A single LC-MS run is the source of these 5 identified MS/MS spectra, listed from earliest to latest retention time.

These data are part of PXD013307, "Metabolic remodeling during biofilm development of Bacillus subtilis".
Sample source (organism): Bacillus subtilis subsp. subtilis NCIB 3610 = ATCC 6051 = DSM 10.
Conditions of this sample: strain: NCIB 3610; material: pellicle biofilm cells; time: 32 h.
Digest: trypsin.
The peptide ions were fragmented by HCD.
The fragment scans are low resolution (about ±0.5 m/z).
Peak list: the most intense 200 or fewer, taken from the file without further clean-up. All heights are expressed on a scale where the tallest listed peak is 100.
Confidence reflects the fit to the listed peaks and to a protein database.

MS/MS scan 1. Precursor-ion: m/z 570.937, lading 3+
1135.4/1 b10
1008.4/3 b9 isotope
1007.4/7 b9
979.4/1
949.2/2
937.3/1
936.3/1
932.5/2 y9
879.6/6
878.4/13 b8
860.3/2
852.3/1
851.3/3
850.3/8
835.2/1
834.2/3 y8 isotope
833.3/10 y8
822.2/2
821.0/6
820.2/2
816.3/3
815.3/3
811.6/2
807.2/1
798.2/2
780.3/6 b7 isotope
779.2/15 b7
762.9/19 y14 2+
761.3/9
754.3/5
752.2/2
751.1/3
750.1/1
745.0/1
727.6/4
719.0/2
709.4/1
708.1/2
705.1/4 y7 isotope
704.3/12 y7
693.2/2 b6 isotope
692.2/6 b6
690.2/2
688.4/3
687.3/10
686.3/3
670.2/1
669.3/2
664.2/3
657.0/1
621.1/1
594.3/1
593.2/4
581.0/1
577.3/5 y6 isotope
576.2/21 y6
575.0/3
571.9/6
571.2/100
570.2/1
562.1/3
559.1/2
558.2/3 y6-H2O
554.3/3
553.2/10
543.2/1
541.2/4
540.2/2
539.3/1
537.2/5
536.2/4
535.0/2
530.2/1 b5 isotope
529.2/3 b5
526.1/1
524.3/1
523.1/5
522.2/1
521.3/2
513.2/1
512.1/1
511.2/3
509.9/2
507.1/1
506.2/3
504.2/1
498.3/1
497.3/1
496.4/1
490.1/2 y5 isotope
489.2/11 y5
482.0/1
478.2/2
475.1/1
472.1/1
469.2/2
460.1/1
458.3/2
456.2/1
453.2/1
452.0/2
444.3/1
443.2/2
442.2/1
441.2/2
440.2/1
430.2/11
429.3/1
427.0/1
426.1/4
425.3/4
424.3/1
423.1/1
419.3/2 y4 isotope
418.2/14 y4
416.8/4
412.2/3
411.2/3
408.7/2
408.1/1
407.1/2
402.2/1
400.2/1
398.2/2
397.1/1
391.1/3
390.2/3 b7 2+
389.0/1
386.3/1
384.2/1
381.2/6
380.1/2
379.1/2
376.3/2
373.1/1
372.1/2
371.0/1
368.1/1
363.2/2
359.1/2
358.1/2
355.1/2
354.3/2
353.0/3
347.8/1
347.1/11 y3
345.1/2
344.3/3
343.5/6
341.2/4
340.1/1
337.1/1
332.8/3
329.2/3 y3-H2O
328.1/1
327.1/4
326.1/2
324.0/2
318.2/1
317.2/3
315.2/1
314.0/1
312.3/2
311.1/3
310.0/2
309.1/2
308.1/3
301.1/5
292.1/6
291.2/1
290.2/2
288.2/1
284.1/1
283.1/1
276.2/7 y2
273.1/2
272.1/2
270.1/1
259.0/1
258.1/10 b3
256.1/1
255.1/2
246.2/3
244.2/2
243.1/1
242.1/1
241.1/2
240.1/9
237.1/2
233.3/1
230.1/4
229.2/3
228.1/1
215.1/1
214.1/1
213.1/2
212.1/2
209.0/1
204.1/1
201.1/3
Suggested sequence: ADADRYSVEQSAAAEK (prob. 99%)
PTMs: none
Neutral mass: 1709.789 Da
Stretches of unproven order: A1-D2, D4-R5, E15-K16

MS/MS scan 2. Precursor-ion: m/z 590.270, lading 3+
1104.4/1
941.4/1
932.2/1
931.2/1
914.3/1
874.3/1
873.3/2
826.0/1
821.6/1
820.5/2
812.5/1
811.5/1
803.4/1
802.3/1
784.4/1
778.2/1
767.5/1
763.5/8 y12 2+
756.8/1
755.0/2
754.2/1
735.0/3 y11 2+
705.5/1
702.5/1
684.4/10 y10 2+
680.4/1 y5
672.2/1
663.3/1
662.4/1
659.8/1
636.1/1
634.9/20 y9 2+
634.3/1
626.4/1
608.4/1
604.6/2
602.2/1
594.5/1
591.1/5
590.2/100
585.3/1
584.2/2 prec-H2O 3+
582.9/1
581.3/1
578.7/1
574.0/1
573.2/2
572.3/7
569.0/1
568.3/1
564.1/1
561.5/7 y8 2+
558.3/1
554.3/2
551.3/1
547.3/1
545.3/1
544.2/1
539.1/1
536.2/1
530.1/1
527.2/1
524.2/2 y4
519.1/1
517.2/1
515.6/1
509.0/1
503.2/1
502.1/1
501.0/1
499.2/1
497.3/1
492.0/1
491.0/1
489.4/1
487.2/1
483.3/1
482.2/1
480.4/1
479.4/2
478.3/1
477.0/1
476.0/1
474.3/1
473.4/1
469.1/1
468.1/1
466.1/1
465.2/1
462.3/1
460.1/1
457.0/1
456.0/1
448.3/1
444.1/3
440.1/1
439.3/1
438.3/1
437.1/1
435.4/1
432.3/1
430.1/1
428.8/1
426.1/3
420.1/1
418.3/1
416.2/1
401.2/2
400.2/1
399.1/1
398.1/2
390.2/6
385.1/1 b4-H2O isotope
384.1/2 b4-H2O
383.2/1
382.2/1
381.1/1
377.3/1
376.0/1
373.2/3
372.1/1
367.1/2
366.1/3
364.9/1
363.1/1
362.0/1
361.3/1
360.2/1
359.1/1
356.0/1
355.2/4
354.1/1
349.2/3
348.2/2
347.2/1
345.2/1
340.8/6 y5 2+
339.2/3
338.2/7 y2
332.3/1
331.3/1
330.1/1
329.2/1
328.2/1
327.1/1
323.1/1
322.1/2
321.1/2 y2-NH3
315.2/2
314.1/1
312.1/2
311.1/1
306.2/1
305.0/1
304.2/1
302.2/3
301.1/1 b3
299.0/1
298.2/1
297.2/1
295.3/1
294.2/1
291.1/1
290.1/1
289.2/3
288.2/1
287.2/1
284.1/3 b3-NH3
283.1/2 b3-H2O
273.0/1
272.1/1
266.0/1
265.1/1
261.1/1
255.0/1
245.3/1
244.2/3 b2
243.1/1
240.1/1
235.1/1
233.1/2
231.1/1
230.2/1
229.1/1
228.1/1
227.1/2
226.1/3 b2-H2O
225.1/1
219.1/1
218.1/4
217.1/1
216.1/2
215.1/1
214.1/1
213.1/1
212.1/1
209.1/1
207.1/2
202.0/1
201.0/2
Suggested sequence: ENGTVFYYDRGEYR (prob. 99%)
PTMs: none
Neutral mass: 1767.788 Da
Stretches of unproven order: E1-N2, Y7-D9, G11-E12, Y13-R14

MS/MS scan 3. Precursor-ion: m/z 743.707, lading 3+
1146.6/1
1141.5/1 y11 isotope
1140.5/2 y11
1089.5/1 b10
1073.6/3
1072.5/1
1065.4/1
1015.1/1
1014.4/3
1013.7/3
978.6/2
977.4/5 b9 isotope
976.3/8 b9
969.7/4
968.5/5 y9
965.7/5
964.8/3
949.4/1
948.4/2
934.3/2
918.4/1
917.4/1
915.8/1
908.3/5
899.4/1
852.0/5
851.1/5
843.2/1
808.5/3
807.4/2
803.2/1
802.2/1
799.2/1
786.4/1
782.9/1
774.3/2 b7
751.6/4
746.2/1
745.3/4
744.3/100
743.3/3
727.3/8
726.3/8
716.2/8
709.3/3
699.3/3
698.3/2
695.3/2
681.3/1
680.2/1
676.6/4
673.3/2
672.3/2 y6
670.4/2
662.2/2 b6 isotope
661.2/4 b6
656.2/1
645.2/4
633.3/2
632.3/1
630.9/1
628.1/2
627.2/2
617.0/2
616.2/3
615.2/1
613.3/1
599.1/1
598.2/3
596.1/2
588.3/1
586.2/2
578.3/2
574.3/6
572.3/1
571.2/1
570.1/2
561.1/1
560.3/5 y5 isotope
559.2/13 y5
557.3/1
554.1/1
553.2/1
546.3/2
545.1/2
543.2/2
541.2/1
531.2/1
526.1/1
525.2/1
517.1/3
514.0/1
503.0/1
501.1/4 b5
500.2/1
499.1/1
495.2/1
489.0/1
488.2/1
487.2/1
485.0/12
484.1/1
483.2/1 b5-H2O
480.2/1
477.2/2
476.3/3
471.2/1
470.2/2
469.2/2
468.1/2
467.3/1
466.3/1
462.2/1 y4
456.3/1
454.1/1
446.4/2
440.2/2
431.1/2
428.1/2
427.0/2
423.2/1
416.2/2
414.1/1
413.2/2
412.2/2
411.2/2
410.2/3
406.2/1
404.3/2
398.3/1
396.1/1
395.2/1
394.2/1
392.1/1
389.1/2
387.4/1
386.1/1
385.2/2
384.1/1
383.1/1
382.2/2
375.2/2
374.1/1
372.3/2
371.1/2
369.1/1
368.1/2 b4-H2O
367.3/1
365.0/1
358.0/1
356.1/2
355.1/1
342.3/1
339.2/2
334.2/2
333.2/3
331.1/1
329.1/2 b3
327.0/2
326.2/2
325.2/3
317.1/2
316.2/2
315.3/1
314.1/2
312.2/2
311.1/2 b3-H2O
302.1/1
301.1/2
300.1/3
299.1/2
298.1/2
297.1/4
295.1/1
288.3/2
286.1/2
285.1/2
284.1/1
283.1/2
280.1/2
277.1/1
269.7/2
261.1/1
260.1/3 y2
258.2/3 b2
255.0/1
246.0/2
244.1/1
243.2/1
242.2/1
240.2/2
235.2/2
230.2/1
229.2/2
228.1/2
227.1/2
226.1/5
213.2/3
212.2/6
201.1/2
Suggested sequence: RTAGDC[+57.0215]LSDIGDPQAIPAMIK (prob. 99%)
PTMs: carbamidomethylation on C6
Neutral mass: 2228.099 Da
Stretches of unproven order: R1-T2, G4-D5, S8-D9, G11-D12, P13-A15, A18-M19, I20-K21

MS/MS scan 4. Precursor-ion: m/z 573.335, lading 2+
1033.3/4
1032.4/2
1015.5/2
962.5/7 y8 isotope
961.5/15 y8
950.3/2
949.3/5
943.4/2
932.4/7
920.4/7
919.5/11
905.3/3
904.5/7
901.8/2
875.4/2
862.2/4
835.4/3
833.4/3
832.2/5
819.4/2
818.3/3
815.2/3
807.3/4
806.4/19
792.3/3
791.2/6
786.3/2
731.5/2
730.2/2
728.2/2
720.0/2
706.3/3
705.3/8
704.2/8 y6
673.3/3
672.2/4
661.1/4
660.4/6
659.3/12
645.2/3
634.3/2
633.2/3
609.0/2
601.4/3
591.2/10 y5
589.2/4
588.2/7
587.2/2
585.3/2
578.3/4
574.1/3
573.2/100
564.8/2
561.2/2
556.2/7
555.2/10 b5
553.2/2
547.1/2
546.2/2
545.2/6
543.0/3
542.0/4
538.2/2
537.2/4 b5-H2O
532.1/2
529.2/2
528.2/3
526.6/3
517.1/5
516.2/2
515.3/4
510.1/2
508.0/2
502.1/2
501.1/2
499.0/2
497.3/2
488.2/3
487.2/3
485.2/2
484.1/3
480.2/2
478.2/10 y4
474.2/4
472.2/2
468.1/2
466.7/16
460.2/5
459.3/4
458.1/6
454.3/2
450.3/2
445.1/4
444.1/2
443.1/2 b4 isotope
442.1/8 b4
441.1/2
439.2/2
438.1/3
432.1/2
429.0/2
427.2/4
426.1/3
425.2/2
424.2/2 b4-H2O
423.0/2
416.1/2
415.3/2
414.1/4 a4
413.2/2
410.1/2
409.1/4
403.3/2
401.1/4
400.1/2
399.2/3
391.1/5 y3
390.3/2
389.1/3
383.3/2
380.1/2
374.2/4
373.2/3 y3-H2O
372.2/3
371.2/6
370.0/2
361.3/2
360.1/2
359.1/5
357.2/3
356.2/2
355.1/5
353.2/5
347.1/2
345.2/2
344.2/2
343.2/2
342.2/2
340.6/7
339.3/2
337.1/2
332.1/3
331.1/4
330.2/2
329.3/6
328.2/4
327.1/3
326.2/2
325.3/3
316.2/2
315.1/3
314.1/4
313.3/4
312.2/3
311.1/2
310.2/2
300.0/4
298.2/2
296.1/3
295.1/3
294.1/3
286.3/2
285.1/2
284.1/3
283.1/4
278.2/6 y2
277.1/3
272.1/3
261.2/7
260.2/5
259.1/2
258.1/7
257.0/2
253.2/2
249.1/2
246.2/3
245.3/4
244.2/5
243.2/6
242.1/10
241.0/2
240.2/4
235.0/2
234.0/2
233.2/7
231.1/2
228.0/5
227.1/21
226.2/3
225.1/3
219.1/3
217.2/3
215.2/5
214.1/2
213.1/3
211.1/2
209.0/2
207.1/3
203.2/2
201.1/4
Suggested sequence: AIEQLLSIMK (prob. 90%)
PTMs: none
Neutral mass: 1144.655 Da
Stretches of unproven order: A1-I2, E3-Q4, M9-K10

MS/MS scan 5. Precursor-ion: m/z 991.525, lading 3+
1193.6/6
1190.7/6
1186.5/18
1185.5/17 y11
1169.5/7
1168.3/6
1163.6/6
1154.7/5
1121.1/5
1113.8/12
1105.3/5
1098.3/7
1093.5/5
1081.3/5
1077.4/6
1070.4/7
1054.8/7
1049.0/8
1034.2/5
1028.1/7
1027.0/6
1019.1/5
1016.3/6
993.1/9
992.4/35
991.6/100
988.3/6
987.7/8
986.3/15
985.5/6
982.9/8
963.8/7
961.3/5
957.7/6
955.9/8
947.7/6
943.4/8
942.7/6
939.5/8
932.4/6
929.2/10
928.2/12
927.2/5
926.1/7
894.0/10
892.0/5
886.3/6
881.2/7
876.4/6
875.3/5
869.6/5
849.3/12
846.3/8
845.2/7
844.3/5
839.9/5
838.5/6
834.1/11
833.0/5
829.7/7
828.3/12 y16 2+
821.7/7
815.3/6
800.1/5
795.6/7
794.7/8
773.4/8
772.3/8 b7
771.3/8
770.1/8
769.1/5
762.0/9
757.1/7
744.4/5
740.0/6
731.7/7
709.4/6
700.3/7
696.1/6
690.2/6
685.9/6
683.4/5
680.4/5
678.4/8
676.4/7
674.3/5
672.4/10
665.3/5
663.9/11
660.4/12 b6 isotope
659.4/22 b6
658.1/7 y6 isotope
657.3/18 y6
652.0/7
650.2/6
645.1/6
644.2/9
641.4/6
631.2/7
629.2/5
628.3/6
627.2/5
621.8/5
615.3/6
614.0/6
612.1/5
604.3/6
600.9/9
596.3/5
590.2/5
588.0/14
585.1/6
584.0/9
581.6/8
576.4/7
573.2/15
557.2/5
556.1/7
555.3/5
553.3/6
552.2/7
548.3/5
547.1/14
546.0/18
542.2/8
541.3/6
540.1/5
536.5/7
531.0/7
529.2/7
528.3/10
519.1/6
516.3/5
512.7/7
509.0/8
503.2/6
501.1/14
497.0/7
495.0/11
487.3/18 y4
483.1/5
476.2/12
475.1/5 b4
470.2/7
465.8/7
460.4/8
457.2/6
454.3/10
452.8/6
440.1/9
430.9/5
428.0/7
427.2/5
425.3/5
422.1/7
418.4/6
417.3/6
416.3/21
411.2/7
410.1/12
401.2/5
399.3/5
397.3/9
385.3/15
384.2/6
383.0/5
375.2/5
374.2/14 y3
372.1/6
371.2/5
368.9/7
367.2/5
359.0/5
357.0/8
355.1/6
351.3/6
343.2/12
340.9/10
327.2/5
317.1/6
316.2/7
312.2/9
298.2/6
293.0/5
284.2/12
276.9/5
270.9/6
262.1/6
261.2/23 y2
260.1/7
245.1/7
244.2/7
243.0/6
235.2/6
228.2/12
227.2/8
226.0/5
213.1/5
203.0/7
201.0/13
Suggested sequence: TMLEAIIQSSDEAISVVDENGIGLLINK (prob. 90%)
PTMs: none
Neutral mass: 2971.553 Da
Stretches of unproven order: T1-E4, A5-I6, Q8-E12, A13-V17, D18-I22, G23-L24, N27-K28